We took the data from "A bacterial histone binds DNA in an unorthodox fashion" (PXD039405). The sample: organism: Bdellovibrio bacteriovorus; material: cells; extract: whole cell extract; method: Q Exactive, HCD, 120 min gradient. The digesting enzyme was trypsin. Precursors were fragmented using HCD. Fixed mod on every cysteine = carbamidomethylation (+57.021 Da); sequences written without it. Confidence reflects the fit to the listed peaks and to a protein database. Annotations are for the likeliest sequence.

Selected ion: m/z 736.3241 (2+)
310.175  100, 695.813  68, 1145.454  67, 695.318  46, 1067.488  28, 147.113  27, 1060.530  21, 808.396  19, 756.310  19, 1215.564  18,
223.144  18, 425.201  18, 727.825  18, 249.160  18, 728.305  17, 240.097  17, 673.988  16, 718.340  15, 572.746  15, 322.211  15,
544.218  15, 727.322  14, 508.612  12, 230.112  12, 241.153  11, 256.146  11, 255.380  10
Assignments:
310.175: y2+
1145.454: b10-NH3+
147.113: y1+
808.396: y6+
425.201: y3+
727.825: parent-H2O++ iso1
240.097: b2-H2O+
727.322: parent-H2O++
230.112: a2+
Putative IDs:
#1 QEFSGDHVFDYK (0.90)
Modified residues: none
Chemical formula: C67H90N16O22
Mass error: -5.4 ppm
Share of listed intensity explained: 44%
Cleavages seen: 4 of 11
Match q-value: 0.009
Protein match: Small ribosomal subunit protein bS18 (rpsR, Q6MPB8)
Position in protein: 11-22
Species: Bdellovibrio bacteriovorus
Precursor neutral mass: 1470.634 Da